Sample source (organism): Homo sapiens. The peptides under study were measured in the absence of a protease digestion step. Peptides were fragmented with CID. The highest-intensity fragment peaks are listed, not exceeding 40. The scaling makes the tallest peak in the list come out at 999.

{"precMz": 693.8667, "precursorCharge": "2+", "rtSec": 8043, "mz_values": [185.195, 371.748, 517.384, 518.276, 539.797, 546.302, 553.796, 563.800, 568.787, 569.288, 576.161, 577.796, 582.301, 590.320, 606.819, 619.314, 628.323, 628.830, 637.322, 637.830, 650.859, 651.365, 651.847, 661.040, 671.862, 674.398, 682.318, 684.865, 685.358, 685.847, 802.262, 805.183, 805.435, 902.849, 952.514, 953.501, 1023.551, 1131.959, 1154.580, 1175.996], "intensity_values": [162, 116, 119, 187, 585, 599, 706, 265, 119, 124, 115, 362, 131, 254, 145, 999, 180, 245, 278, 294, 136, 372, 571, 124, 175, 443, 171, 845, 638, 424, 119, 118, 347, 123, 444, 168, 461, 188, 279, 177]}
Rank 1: RIFEKMFAMTL, 0.99
PTMs: none | Theoretical neutral mass: 1385.7199 Da | Error: -0.8 ppm | Backbone bonds with an ion: 7 of 10 | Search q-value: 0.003
Annotated peaks: 546.30 -> b4 | 568.79 -> b9-H2O++ | 569.29 -> b9-NH3++ | 577.80 -> b9++ | 582.30 -> y5 | 606.82 -> y10-H2O++ | 619.31 -> b10-H2O++ | 628.32 -> b10++ | 628.83 -> b10++ isotope | 674.40 -> b5 | 684.87 -> prec-H2O++ | 685.36 -> prec-NH3++ | 805.44 -> b6 | 952.51 -> b7 | 1023.55 -> b8 | 1154.58 -> b9